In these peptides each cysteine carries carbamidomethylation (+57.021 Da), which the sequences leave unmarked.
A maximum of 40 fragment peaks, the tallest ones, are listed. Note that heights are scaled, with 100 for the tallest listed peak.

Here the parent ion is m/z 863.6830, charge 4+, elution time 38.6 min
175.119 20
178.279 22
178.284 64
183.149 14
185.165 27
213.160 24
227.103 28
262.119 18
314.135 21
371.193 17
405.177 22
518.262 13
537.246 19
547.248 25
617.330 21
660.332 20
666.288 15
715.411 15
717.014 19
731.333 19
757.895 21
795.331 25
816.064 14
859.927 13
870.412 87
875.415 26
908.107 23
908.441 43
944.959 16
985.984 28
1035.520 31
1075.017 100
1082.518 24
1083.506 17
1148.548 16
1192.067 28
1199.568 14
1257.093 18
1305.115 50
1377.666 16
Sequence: LIFNEILPESFPYMNEPTKSNIEEKTPDR, probability 90%
Modified residues: none | Molecular formula: C155H239N37O50S | Calculated mass: 3450.7017 Da | Precursor neutral mass: 3450.703 Da | Order taken from the database: L1-E5, P8-E9, P12-Y13, M14-E16, P17-D28
Assigned peaks: y1 (175.12); y13 2+ (757.90); y16 2+ (944.96); y18 2+ (1075.02); y18 3+ (717.01); y19 2+ (1148.55); y20 2+ (1192.07); y22 2+ (1305.12); y22 3+ (870.41); y23 3+ (908.11); b5 (617.33); internal PES (314.14); y23 3+ iso1 (908.44)

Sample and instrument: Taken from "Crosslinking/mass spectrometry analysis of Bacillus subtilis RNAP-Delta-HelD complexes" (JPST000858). Recorded for this sample: organism: Bacillus subtilis; material: purified RNA polymerase complex; genotype: RNAP from helD and rpoE (delta) deletion strain; treatment: HelD added; extract: SEC-enriched crosslinked peptides; fraction: SEC fraction 5. The peptides result from digestion with trypsin. Spectrometer: Orbitrap Fusion Lumos.